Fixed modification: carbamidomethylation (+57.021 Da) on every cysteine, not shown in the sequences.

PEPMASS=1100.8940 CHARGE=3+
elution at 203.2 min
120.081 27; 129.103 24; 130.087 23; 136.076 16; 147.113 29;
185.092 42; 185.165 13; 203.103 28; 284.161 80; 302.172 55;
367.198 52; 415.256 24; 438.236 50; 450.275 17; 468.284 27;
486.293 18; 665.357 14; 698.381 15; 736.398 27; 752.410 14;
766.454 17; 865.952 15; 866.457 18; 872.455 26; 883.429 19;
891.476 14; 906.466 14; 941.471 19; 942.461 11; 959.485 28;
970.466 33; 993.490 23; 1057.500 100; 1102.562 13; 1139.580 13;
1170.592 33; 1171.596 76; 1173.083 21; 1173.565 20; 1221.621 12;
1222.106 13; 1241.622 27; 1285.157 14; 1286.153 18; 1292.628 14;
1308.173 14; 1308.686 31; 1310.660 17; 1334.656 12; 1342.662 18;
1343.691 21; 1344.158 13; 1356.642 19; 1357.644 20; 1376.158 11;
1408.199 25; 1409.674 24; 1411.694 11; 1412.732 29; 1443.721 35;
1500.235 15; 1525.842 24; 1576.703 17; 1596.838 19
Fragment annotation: y1 at 147.113, y3 at 367.198, y4 at 438.236, y6 at 665.357, y7 at 736.398, y8 at 883.429, y9 at 970.466, y10 at 1057.500, y11 at 1170.592, y12 at 1241.622, y13 at 1356.642, y22^2+ at 1171.596, y24^2+ at 1285.157, y25^2+ at 1342.662, y26^2+ at 1408.199, y27^2+ at 1443.721, y28^2+ at 1500.235, b2 at 203.103, b3 at 302.172, b4 at 415.256, b5 at 486.293, b9 at 959.485, b14 at 1525.842, b17^2+ at 891.476, y1-H2O at 129.103, y1-NH3 at 130.087, y9-CH4SO at 906.466, b2-H2O at 185.092, b3-H2O at 284.161, b5-H2O at 468.284, b9-H2O at 941.471, b9-NH3 at 942.461, immonium Y at 136.076, y13 iso1 at 1357.644
Likeliest peptide: TTVLAMDQVPRVTIAQGYDALSSM[Oxidation]ANIAGYK, 99%
Monoisotopic mass: 3299.6530 Da | Error: +2.2 ppm | Matched intensity: 67% | Protein match: NAD(P) transhydrogenase, mitochondrial (NNT, Q13423) | Location: 172-202 | Protein's organism: Homo sapiens | Residues whose order the peaks leave open: Q8-V9, P10-I14, A15-G17, N26-I27, G29-Y30

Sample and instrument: In terms of species, the sample is from Homo sapiens. Experimental condition: method: Q Exactive, LC-MS/MS. The protease here was trypsin. Fragmentation technique: HCD.